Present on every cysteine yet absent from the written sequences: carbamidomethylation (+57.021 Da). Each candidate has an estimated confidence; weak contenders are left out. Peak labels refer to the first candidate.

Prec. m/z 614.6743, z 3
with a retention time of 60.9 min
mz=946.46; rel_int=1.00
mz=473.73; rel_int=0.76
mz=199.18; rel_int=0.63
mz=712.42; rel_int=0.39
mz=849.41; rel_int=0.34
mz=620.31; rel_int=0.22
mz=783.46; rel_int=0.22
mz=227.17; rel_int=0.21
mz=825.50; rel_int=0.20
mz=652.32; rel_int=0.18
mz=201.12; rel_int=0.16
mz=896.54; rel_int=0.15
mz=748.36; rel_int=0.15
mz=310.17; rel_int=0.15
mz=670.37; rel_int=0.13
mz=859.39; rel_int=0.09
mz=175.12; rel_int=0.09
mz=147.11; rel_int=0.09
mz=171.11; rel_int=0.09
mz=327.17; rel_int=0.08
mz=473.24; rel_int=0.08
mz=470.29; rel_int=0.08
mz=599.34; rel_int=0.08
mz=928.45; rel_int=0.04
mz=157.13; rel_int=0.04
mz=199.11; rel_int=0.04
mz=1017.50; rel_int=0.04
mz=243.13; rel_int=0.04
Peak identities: 147.11: y1; 310.17: y2; 473.24: y3; 620.31: y4; 748.36: y5; 849.41: y6; 946.46: y7; 473.73: y7^2; 1017.50: y8; 227.17: b2; 470.29: b4; 712.42: b6; 825.50: b7; 896.54: b8; 928.45: y7-18; 199.18: a2; 171.11: internal PT-28; 199.11: internal PT; 243.13: internal LE; 327.17: internal PTQ
Top candidate: ILDKLELAPTQFYYK
P(correct): 99%
Modifications: none; Theoretical neutral mass: 1840.9975 Da; Bonds covered: 11 of 14; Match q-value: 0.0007; Measured neutral mass: 1841.001 Da

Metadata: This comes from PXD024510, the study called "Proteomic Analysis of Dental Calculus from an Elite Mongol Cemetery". Sample details: organism: Homo sapiens; material: dental calculus (archaeological); extract: SP3 protein extraction, trypsin digest. The protease here was trypsin. The instrument used was Q Exactive.